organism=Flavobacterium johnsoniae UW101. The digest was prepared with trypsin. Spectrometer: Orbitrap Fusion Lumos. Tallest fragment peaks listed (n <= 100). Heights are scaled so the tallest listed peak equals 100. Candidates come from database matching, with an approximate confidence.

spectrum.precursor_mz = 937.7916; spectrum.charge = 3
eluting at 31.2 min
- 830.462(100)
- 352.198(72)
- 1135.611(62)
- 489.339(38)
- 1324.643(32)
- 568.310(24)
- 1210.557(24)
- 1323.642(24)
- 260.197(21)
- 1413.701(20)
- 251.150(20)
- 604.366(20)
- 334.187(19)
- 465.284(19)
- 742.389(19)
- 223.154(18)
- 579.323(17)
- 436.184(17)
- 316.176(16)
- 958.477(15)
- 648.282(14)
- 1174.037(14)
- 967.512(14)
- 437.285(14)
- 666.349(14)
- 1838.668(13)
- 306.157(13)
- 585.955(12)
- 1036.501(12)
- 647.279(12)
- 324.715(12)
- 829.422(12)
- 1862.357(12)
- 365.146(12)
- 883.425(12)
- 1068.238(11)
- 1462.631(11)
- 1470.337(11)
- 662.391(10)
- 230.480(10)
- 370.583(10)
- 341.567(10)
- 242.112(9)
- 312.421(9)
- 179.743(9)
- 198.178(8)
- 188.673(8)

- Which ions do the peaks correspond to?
  y2: 260.197
y4: 489.339
y5: 604.366
y7: 830.462
y8: 967.512
y10: 1135.611
y10^2: 568.310
y12: 1413.701
b3: 352.198
b4: 465.284
b5: 579.323
b6: 742.389
b7: 829.422
b3-18: 334.187
b8-18: 958.477
a4: 437.285
int(HL-28): 223.154
int(HL): 251.150
int(PAH): 306.157
int(NYS): 365.146
int(PAHPEN[+0.9840]): 647.279

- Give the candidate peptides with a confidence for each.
  #1 LTHLNYSFYGTTYDPAHPEN[+0.9840]TKLK: 98%

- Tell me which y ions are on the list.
  y2, y4, y5, y7, y8, y10 and y12.

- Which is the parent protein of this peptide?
  Chitinase ChiA (chiA, A5FB63), residues 51 to 74.